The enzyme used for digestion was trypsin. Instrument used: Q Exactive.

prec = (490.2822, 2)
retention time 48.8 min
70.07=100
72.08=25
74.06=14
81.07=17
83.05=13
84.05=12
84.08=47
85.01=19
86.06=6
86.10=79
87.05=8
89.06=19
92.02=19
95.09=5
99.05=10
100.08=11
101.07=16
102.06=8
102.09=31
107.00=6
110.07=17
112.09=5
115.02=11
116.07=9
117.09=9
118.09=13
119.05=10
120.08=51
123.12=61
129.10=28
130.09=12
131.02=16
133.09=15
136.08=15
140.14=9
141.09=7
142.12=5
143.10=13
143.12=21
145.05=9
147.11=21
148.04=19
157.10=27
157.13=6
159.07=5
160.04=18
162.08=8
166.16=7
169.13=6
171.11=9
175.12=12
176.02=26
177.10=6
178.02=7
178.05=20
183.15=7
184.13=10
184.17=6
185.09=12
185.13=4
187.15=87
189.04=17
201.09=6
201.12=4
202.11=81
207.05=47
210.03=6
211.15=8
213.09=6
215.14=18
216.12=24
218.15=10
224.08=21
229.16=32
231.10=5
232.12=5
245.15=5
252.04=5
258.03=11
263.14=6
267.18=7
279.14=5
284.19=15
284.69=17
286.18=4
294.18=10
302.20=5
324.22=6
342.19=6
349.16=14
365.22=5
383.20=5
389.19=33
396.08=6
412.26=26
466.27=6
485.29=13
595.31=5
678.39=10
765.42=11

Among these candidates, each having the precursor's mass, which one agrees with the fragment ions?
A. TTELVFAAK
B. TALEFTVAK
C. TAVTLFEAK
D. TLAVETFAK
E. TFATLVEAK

Answer: D

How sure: confident
Peak annotations:
72.08  imm. V
74.06  a1+
84.05  imm. E-H2O
84.08  imm. K-NH3
86.10  imm. L/I
102.06  imm. E
120.08  imm. F
129.10  y1-H2O+
130.09  y1-NH3+
147.11  y1+
187.15  a2+
201.12  y2-NH3+
215.14  b2+
218.15  y2+
365.22  y3+
466.27  y4+
595.31  y5+
765.42  y7+